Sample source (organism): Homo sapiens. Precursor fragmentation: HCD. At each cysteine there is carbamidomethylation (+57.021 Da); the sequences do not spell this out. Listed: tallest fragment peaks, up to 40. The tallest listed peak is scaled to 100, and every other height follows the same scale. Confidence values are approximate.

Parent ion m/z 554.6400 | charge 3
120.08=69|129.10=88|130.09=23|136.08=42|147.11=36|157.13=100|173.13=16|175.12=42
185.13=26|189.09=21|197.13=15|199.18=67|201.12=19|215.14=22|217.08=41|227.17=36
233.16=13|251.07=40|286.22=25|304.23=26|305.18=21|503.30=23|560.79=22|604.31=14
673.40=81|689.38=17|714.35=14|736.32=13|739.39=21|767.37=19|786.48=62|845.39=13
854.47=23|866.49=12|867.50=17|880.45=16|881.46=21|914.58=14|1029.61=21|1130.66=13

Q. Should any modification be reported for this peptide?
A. No modification to report.

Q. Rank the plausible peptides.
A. AISEMTDKLGLQSLR (probable, 90%)

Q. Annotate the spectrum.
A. 157.13 (a2) | 175.12 (y1) | 185.13 (b2) | 503.30 (y4) | 673.40 (y6) | 739.39 (y13^2) | 786.48 (y7) | 914.58 (y8) | 1029.61 (y9) | 1130.66 (y10)

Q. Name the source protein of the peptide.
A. ADP-ribosylation factor 4 (ARF4, P18085), residues 135 to 149.

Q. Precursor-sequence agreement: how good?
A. By calculation the m/z is 554.6345, which means an error of +9.8 ppm.

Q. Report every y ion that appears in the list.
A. y1, y4, y6, y7, y8, y9, y10 and y13.